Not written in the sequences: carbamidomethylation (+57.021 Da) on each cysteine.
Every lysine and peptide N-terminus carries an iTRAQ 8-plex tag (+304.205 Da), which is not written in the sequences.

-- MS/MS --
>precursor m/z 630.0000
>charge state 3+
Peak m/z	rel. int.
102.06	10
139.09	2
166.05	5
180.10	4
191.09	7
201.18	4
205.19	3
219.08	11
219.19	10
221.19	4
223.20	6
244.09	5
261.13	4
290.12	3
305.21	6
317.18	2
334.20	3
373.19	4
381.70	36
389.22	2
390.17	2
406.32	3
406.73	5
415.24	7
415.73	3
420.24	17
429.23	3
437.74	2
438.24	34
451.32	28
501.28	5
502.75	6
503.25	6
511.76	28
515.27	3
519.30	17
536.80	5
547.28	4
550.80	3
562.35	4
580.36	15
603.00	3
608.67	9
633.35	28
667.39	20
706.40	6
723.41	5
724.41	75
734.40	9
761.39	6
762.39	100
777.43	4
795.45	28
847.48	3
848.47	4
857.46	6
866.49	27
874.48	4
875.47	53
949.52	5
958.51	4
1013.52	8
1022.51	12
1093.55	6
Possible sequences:
  DVNELM[Oxidation]AAGSEK (99%)
Modified residues: oxidation on M6
Formula: C65[13C]14H134N20[15N]2O28S
Mass error: -4.6 ppm
Intensity explained: 71%
Backbone bonds with an ion: 11 of 11
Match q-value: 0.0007
Species: Phaeodactylum tricornutum
Residues the ladder does not order: none
Fragment assignments: [(102.06, "Imm-E"), (191.09, "M[Oxidation]A-CO internal"), (219.08, "M[Oxidation]A internal"), (244.09, "NE internal"), (261.13, "LM[Oxidation] internal"), (290.12, "M[Oxidation]AA internal"), (305.21, "tag ion"), (334.20, "y3^2"), (389.22, "y5-H2O^2"), (390.17, "ELM[Oxidation] internal"), (420.24, "b1"), (451.32, "y1"), (519.30, "b2"), (562.35, "y2-H2O"), (580.36, "y2"), (608.67, "precursor-CH4SO^3"), (633.35, "b3"), (667.39, "y3"), (706.40, "y4-H2O"), (724.41, "y4"), (734.40, "a4"), (762.39, "b4"), (777.43, "y5-H2O"), (795.45, "y5"), (847.48, "a5"), (848.47, "y6-H2O"), (857.46, "b5-H2O"), (866.49, "y6"), (875.47, "b5"), (949.52, "y7-CH4SO"), (958.51, "b6-CH4SO"), (1013.52, "y7"), (1022.51, "b6"), (1093.55, "b7")]

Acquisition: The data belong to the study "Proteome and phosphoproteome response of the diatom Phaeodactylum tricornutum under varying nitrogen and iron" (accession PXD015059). This one is from Phaeodactylum tricornutum. The sample: material: cells. Proteins were subjected to digestion with trypsin. The peptides were measured on LTQ Orbitrap Velos.